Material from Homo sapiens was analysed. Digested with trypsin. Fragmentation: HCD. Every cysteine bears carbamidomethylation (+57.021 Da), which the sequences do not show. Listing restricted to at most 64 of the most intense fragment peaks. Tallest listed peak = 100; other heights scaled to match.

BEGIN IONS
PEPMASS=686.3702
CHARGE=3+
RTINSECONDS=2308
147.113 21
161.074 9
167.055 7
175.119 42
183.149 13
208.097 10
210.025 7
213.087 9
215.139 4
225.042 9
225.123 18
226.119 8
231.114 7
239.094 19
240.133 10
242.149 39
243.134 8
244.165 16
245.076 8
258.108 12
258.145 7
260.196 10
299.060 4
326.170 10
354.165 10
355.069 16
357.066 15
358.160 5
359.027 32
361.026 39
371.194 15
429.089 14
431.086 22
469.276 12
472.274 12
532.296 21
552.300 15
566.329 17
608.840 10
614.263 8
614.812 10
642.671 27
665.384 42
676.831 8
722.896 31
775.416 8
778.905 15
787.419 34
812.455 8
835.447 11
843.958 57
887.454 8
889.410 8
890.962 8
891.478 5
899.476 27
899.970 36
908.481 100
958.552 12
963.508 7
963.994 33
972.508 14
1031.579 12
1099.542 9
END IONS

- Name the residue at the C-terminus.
  It is arginine (R).

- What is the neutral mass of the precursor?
  Multiplying (m/z − 1.00728) by 3 gives a neutral mass of 2056.089 Da.

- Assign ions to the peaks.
  908.48: y15++, 843.96: y14++, 665.38: y11++, 175.12: y1, 242.15: b2, 899.97: y15-NH3++, 787.42: y13++, 963.99: y16-NH3++, 722.90: y12++, 899.48: y15-H2O++, 532.30: y4, 225.12: b2-NH3, 778.91: y13-NH3++, 552.30: y9++, 371.19: b3, 972.51: y16++, 258.11: int. QE, 835.45: y14-NH3++, 608.84: y10++, 354.17: b3-NH3, 240.13: int. KE-H2O, 243.13: int. EL, 245.08: int. ED, 775.42: y6, 258.15: int. KE, 963.51: y16-H2O++, 358.16: int. LED, 215.14: int. EL-CO

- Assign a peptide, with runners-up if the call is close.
  IQELEDLLAKEKDNSRR - confident

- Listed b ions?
  b2 and b3.

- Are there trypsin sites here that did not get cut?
  Total missed: 3 (after K10, K12 and R16).

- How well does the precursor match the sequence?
  The m/z calculates to 686.3710, so the error is -1.2 ppm.

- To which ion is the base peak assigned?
  What appears at m/z 908.481 is y15++, namely the last 15 residues (ELEDLLAKEKDNSRR), charge 2+.